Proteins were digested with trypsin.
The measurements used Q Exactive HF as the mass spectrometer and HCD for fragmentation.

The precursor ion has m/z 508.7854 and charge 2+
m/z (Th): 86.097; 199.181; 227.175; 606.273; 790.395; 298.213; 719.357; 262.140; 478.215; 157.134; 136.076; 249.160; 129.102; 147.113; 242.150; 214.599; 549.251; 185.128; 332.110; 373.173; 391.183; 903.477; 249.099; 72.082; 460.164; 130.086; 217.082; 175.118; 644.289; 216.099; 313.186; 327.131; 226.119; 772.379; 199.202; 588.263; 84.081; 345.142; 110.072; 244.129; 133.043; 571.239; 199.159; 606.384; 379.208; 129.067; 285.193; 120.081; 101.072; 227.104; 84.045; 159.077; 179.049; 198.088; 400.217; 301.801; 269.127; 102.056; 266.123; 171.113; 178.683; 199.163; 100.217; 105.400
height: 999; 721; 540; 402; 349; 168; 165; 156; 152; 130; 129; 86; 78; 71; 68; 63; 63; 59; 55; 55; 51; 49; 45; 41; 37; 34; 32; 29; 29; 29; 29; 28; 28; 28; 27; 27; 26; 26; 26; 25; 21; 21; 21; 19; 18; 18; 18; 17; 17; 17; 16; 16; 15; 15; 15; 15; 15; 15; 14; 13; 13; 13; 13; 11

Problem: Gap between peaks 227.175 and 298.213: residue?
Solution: The gap comes to 71.038. The residue that fits is alanine (A), residue mass 71.037.

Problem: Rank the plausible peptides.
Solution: ILAIGASEDK
Confidence in the match: 99%

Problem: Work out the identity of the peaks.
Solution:
immonium E-H2O: 84.045
immonium K-NH3: 84.081
immonium L/I: 86.097
int GA-CO: 101.072
immonium E: 102.056
int GA: 129.067
y1-H2O: 129.102
y1-NH3: 130.086
y1: 147.113
int LA-CO: 157.134
int AS: 159.077
int IG: 171.113
int LA: 185.128
int GAS-H2O: 198.088
a2: 199.181
int GAS: 216.099
int SE: 217.082
b2: 227.175
int AIG: 242.150
y2-H2O: 244.129
y2: 262.140
y5-H2O 2+: 266.123
b3: 298.213
int AIGA: 313.186
int SED: 332.110
int GASE: 345.142
y3-H2O: 373.173
y3: 391.183
y4: 478.215
y5: 549.251
y6-H2O: 588.263
y6: 606.273
y7: 719.357
y8-H2O: 772.379
y8: 790.395
y9: 903.477

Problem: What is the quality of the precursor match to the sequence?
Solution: A theoretical m/z of 508.7848 puts the error at +1.2 ppm.

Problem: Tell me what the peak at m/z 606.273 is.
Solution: At m/z 606.273 the ion is y6, which denotes the last 6 residues (GASEDK), charge 1+.

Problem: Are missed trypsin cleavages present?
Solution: Zero missed sites.

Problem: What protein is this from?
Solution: Dihydrolipoyllysine-residue acetyltransferase component of pyruvate dehydrogenase complex, mitochondrial (Dlat, Q8BMF4, Mus musculus), residues 582 to 591.